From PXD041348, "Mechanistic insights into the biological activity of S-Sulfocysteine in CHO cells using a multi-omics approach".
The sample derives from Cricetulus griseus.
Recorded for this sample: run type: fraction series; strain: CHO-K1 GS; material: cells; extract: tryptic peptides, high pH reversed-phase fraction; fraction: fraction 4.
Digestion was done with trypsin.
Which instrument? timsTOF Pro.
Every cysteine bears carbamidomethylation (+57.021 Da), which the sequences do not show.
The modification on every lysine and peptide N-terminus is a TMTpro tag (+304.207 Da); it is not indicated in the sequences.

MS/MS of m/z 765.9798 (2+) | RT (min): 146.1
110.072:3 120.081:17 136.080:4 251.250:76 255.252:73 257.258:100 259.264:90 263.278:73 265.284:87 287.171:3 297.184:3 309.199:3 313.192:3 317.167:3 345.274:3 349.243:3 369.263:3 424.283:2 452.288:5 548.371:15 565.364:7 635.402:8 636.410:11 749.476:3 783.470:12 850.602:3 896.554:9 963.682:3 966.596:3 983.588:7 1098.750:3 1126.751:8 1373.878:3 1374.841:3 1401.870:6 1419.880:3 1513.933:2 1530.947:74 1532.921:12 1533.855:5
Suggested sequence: FIAFLSPK
How sure: 75%
Runners-up: none
Measured neutral mass: 1529.945 Da
Explained peaks:
110.072 3 none
120.081 17 Imm-F
136.080 4 none
251.250 76 none
255.252 73 none
257.258 100 none
259.264 90 none
263.278 73 none
265.284 87 none
287.171 3 none
297.184 3 none
309.199 3 none
313.192 3 none
317.167 3 none
345.274 3 none
349.243 3 none
369.263 3 none
424.283 2 a1
452.288 5 b1
548.371 15 y2
565.364 7 b2
635.402 8 y3
636.410 11 b3
749.476 3 none
783.470 12 b4
850.602 3 none
896.554 9 b5
963.682 3 none
966.596 3 y6
983.588 7 b6
1098.750 3 none
1126.751 8 none
1373.878 3 none
1374.841 3 none
1401.870 6 none
1419.880 3 none
1513.933 2 none
1530.947 74 p
1532.921 12 none
1533.855 5 none